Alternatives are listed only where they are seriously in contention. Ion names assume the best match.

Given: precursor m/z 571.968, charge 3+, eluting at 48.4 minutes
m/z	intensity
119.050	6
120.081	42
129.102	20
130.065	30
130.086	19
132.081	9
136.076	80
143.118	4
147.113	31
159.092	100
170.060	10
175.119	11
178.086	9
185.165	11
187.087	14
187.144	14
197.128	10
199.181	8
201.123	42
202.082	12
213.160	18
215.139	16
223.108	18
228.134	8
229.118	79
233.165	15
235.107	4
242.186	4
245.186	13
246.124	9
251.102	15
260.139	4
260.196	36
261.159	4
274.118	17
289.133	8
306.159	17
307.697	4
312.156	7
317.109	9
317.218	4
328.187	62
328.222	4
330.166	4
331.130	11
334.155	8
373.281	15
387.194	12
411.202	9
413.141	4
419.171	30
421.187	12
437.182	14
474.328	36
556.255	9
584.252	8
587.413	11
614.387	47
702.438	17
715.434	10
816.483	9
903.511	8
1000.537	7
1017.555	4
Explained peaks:
- 147.113: y1+
- 260.196: y2+
- 373.281: y3+
- 187.144: y3++
- 474.328: y4+
- 587.413: y5+
- 702.438: y6+
- 816.483: y7+
- 903.511: y8+
- 1017.555: y9+
- 251.102: b2+
- 437.182: b3+
- 584.252: b4+
- 129.102: y1-H2O+
- 130.086: y1-NH3+
- 242.186: y2-H2O+
- 1000.537: y9-NH3+
- 419.171: b3-H2O+
- 223.108: a2+
- 556.255: a4+
- 197.128: int. IT-H2O
- 201.123: int. DI-CO
- 202.082: int. NS
- 215.139: int. IT
- 228.134: int. IN
- 229.118: int. DI
- 233.165: int. FI-CO
- 246.124: int. SW-CO
- 261.159: int. FI
- 274.118: int. SW
- 306.159: int. WF-CO
- 312.156: int. DIT-H2O
- 317.109: int. SND
- 328.222: int. ITL
- 330.166: int. DIT
- 334.155: int. WF
- 421.187: int. SWF
- 120.081: imm. F
- 136.076: imm. Y
- 159.092: imm. W
Peptide candidates:
  YSWFINSNDITLLK 99%
Calculated monoisotopic mass: 1712.8774 Da | Bonds covered: 12 of 13 | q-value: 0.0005 | Residues the ladder does not order: Y1-S2

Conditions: Proteolysis: trypsin. Which instrument and fragmentation? Q Exactive and HCD.